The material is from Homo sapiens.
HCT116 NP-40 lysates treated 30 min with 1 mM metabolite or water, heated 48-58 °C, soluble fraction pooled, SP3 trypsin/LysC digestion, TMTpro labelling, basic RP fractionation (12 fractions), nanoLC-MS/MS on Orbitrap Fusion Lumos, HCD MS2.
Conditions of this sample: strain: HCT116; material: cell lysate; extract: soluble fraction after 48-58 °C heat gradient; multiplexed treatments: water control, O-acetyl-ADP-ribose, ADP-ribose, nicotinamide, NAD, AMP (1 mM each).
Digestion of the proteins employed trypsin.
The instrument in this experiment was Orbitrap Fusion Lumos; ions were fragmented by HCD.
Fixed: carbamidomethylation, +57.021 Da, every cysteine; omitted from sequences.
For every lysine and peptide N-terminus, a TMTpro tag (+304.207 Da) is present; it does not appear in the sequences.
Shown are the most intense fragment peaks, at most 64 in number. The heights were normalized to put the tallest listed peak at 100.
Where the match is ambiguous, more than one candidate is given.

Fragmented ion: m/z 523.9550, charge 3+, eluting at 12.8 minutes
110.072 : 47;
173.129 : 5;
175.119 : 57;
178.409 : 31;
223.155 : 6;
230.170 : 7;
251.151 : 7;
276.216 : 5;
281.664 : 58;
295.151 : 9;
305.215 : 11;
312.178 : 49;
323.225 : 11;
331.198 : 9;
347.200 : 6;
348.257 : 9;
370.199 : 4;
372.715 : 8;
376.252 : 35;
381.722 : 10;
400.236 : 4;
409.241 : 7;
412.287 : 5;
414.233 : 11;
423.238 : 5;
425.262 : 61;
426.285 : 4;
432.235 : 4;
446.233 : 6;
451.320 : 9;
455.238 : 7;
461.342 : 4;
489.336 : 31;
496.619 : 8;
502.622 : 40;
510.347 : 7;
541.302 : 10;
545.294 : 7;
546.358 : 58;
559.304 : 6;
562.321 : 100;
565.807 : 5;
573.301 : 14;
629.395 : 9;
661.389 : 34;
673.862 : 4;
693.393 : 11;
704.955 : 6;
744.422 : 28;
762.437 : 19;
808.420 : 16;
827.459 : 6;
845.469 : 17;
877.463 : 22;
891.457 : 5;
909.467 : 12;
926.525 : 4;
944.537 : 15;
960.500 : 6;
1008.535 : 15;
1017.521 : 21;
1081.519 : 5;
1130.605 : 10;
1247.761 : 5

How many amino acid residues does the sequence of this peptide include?
A total of 11 residues.

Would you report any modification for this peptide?
Yes, oxidation on M4.

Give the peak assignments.
110.072 [immonium H], 175.119 [y1], 223.155 [int. HI-28], 251.151 [int. HI], 281.664 [y4^2], 295.151 [y2-17], 305.215 [whole tag], 312.178 [y2], 331.198 [y5^2], 348.257 [a1], 372.715 [y6-18^2], 376.252 [b1], 381.722 [y6^2], 425.262 [y3], 461.342 [a2], 489.336 [b2], 502.622 [prec-64^3], 545.294 [y4-17], 546.358 [b3], 562.321 [y4], 573.301 [b8^2], 629.395 [b4-64], 661.389 [y5], 693.393 [b4], 744.422 [y6-18], 762.437 [y6], 808.420 [b5], 845.469 [b6-64], 877.463 [y7], 891.457 [b6-18], 909.467 [b6], 944.537 [b7-64], 960.500 [y8-64], 1008.535 [b7], 1017.521 [y9-64], 1081.519 [y9], 1130.605 [y10-64]

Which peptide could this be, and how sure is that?
ALGM[+15.9949]DTVHIHR [0.99]